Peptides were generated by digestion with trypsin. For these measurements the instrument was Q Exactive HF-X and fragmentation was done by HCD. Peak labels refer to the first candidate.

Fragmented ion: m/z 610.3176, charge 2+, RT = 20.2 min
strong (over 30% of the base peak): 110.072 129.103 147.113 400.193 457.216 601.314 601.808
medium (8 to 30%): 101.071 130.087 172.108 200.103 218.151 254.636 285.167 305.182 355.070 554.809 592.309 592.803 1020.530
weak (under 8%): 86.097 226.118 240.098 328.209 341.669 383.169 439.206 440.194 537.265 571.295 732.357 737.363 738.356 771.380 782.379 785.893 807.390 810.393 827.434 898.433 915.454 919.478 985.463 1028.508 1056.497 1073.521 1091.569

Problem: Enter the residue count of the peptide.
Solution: It has 11 residues.

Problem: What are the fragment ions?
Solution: 147.113: y1 +K, 218.151: y2 +A, 305.182: y3 +S, 919.478: y8, 1020.530: y9 +T, 1091.569: y10 +A, 200.103: b2 +QA, 915.454: b8, 1073.521: b10 +SA, 537.265: b10^2+, 129.103: y1-H2O, 130.087: y1-NH3, 898.433: b8-NH3, 985.463: b9-NH3, 1056.497: b10-NH3, 101.071: a1, 172.108: a2, 601.314: precursor-H2O^2+, 601.808: precursor-NH3^2+, 86.097: immonium L/I

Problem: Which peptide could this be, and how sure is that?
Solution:
1. QATEDRLTSAK (98%)

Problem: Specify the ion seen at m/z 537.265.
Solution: For m/z 537.265, the assignment is b10^2+: the first 10 residues (QATEDRLTSA), charge 2+.

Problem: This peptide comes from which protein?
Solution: Histone acetyltransferase p300 (Ep300, B2RWS6), residues 1488 to 1498.